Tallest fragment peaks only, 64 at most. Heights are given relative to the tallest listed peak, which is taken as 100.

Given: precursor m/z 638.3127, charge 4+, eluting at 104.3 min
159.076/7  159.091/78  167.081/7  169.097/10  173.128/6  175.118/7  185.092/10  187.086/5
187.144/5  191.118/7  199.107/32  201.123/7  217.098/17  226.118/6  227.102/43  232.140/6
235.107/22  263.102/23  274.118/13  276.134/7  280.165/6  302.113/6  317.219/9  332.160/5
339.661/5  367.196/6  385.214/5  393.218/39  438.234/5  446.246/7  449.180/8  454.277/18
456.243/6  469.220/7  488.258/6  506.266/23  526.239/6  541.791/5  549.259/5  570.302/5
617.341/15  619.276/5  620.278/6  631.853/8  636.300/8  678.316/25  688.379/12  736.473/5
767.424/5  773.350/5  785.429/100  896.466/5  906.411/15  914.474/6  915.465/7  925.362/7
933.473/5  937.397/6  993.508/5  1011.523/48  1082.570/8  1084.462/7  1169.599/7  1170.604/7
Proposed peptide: FDWSASDKFPSLSAPEPAYHGLK
Confidence: 0.99
Formula: C119H168N28O35
Calculated mass: 2549.2227 Da
Precursor mass error: -0.4 ppm
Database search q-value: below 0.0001
Organism: Ruegeria pomeroyi
Precursor neutral mass: 2549.222 Da
Order not shown by the fragments: F1-D2, S4-K8, P10-L12, G21-K23
Fragment annotation: 159.076: int. SA | 159.091: imm W | 167.081: int. PS-H2O | 169.097: int. AP | 173.128: int. SL-CO | 185.092: int. PS | 199.107: int. PE-CO | 201.123: int. SL | 227.102: int. PE | 235.107: a2 | 263.102: b2 | 274.118: int. WS | 302.113: int. DW | 317.219: y3 | 332.160: int. FPS | 393.218: y7++ | 449.180: b3 | 454.277: y4 | 456.243: int. PSLSA | 469.220: int. PAYH | 506.266: y9++ | 526.239: int. PAYHG | 541.791: y10++ | 617.341: y5 | 688.379: y6 | 785.429: y7 | 896.466: y8-H2O | 914.474: y8 | 937.397: b8 | 993.508: y9-H2O | 1011.523: y9 | 1082.570: y10 | 1084.462: b9 | 1169.599: y11 | 1170.604: y11 13C

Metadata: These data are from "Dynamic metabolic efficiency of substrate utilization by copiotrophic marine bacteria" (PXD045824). The study covers Alteromonas macleodii and Ruegeria pomeroyi DSS-3. Conditions of this sample: strain: DSS-3; material: cells; medium: acetate. The proteins had been digested by trypsin. Instrument for these spectra: Orbitrap Fusion.